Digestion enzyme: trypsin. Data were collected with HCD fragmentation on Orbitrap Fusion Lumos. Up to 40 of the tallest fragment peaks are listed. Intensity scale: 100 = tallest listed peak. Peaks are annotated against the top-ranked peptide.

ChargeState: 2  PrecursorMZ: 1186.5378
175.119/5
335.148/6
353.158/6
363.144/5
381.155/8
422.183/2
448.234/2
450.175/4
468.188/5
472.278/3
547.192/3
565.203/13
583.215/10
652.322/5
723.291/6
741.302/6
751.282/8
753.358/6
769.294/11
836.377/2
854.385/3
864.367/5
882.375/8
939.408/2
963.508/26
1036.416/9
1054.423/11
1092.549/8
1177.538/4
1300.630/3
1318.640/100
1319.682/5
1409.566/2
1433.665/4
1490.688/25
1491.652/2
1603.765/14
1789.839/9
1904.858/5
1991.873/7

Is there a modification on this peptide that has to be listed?
No, there is none to report.

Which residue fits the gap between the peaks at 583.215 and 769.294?
The match is tryptophan (W): gap 186.079, residue mass 186.079.

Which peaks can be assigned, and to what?
175.119 [y1], 353.158 [a4], 363.144 [b4-H2O], 381.155 [b4], 448.234 [y3], 450.175 [b5-H2O], 468.188 [b5], 565.203 [b6-H2O], 583.215 [b6], 652.322 [y5], 751.282 [b7-H2O], 753.358 [y6], 769.294 [b7], 854.385 [a8], 864.367 [b8-H2O], 882.375 [b8], 939.408 [b9], 963.508 [y8], 1036.416 [b10-H2O], 1054.423 [b10], 1092.549 [y9], 1177.538 [parent-H2O^2], 1300.630 [y11-H2O], 1318.640 [y11], 1409.566 [b13], 1433.665 [y12], 1490.688 [y13], 1603.765 [y14], 1789.839 [y15], 1904.858 [y16]

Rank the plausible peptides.
EGGHSDWLGDPEEPLTGFSWR (prob. 0.99)

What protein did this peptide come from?
Atlastin-3 (Atl3, Q91YH5), residues 89 to 109.

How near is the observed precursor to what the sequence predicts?
Calculation gives m/z 1186.5325, hence an error of +4.4 ppm.

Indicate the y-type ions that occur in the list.
y1, y3, y5, y6, y8, y9, y11, y12, y13, y14, y15 and y16.